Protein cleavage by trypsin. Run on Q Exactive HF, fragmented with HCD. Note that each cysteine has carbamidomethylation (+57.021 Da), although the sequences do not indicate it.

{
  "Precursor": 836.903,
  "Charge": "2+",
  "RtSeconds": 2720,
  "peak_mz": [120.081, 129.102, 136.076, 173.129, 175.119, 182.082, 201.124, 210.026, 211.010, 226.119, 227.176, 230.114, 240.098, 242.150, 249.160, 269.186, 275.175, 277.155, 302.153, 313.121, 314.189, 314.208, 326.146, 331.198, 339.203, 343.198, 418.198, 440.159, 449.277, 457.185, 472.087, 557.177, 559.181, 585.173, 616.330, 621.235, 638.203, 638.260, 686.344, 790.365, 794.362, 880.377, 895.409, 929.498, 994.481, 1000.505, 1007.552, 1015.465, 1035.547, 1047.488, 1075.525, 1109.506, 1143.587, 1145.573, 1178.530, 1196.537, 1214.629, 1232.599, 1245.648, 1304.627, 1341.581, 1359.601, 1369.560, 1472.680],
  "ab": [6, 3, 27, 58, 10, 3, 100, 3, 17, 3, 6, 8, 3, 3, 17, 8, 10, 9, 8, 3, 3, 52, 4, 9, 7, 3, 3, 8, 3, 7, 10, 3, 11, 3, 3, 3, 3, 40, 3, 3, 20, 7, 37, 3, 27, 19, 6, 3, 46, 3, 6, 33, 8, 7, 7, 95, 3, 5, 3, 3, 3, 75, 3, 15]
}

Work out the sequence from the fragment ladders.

The precursor has m/z 836.903 and charge 2+, which gives a neutral mass of 1671.791 Da.

y-ion series, C-terminus onward, starting at 19.018 (water plus a proton):
y1 182.082: +163.064 = Y
y2 313.121: +131.039 = M
y? 638.260: +325.139 = an unassigned stretch
y? 794.362: +156.102 = R
y? 895.409: +101.047 = T
y? 994.481: +99.072 = V
y? 1109.506: +115.025 = D
y? 1196.537: +87.031 = S
y? 1359.601: +163.064 = Y
y? 1472.680: +113.079 = L/I
Between the last y ion and the whole peptide (MH+): 200.12 = perhaps L/I + S, or T + V (order unknown)

b ions in order from the N-terminus, measured from a proton (1.007):
b2 201.124: +200.117 = perhaps L/I + S, or T + V (order unknown)
b3 314.208: +113.084 = L/I
b? 1035.547: +721.339 = an unassigned stretch

What the steps support is (200.117 Da)LYSDVTR(325.139 Da)MY; they leave the rest open. Leu and Ile weigh the same, so both are written L.

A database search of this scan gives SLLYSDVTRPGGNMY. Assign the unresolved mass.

SL weighs 200.116, for the gap of 200.117.
PGGN weighs 325.139, for the gap of 325.139.
The whole peptide comes to 1671.793 Da, against 1671.791 measured.

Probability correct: 99%
Peak labels: 136.08 imm Y, 173.13 a2, 182.08 y1, 201.12 b2, 227.18 internal LL, 249.16 internal LY-28, 277.16 internal LY, 313.12 y2, 314.21 b3, 326.15 internal PGGN, 457.19 internal PGGNM, 621.24 y6-17, 638.26 y6, 794.36 y7, 895.41 y8, 994.48 y9, 1007.55 a9, 1035.55 b9, 1109.51 y10, 1178.53 y11-18, 1196.54 y11, 1341.58 y12-18, 1359.60 y12, 1472.68 y13